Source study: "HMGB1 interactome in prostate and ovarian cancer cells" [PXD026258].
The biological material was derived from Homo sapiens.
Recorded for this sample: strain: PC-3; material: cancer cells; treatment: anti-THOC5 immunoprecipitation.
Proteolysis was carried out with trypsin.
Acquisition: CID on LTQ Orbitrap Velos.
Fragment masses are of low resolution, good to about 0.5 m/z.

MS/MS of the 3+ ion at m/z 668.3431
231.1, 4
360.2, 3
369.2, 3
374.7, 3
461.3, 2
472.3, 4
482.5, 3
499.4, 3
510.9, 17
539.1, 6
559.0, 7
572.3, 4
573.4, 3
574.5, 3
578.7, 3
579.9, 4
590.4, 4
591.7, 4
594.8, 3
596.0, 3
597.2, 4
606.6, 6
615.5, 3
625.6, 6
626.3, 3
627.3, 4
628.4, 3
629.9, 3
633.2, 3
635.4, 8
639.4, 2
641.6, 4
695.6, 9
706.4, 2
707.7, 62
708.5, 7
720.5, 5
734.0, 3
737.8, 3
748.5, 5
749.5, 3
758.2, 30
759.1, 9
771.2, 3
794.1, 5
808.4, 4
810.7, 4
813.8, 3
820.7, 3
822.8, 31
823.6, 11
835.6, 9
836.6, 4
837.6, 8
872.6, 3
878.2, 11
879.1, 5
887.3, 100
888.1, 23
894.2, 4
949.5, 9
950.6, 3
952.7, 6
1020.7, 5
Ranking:
#1 VMEETPSILRVPYEPSR 99%
PTMs: none | Monoisotopic mass: 2002.0194 Da | Precursor error: -5.9 ppm | From protein: Rab11 family-interacting protein 2 (RAB11FIP2, Q7L804) | Residues: 488-504 | Protein's organism: Homo sapiens | Precursor neutral mass: 2002.007 Da
Annotated peaks: 748.5 y6, 615.5 y10++, 707.7 y12++, 231.1 b2, 360.2 b3, 590.4 b5, 878.2 y15-H2O++, 758.2 y13++ or b13++, 822.8 y14++ or b14++, 887.3 y15++ or b8